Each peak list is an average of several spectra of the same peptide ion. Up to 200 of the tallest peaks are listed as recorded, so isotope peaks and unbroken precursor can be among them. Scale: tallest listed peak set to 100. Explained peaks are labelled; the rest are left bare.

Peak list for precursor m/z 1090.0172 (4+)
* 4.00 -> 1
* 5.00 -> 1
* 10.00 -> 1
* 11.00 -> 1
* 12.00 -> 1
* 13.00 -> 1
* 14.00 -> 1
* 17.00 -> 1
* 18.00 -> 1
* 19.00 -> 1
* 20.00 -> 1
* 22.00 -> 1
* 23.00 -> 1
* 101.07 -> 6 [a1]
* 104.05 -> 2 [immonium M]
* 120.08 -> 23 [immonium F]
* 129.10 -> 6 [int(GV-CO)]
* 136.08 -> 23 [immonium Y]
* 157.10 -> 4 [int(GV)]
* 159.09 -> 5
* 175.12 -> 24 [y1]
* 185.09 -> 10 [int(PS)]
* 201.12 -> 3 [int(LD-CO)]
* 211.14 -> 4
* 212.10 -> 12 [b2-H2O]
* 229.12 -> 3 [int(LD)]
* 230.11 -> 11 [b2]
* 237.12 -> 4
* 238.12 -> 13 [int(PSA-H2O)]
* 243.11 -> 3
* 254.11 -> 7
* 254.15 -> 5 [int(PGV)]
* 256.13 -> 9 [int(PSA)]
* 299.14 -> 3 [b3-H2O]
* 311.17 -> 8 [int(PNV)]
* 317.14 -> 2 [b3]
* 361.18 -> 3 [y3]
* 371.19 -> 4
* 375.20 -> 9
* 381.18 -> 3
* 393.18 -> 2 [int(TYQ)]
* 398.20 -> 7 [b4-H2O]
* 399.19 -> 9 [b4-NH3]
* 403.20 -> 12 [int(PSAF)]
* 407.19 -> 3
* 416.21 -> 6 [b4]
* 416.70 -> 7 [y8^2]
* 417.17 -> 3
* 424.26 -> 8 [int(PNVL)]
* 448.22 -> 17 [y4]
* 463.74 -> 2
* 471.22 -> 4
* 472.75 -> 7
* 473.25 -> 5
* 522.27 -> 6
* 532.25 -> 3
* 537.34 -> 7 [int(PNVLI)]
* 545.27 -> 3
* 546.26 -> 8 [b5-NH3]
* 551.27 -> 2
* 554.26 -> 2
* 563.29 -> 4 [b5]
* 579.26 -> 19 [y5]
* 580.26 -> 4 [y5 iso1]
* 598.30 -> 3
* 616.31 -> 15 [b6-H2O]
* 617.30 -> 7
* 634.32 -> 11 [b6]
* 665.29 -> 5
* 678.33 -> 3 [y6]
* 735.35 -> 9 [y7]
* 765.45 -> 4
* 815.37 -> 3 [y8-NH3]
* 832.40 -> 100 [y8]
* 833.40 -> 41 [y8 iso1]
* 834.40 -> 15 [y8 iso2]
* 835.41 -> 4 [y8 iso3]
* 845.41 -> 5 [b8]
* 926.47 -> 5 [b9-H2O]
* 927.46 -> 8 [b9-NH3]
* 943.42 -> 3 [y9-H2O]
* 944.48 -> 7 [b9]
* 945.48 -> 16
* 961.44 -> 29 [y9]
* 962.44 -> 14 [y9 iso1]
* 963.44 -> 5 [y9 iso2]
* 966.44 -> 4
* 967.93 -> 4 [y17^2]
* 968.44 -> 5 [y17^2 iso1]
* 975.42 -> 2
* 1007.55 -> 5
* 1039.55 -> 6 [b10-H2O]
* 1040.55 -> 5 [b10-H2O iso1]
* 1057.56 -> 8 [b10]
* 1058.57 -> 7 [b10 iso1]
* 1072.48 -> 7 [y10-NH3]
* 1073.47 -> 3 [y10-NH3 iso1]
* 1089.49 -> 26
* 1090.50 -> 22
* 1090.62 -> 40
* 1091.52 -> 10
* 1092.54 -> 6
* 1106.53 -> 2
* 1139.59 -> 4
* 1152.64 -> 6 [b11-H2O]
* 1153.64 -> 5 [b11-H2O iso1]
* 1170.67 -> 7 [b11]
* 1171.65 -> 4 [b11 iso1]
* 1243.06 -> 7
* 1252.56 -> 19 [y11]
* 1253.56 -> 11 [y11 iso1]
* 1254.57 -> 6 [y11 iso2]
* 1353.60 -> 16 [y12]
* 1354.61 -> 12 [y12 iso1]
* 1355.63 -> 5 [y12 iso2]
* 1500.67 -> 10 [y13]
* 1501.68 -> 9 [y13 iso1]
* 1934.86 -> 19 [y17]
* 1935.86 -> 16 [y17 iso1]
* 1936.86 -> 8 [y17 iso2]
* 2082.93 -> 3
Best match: QTSVFAPNVLILDQN(deam)MTPSAFFPSSYFTYQEPGVMSADR
How sure: secure
PTMs: deamidation on N15; Formula: C197H290N46O62S2; Calculated mass: 4356.0395 Da; Explained intensity: 75%; Cleavages seen: 21 of 38; Protein: Maltose operon periplasmic protein (malM, P03841); Residues: 103-141; Order not fixed by the main ion series: Q1-T2, P7-N8, L12-F22, P23-Y26, Y29-Q30, A37-D38

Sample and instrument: Source organism: Escherichia coli. Fragmentation was carried out by HCD.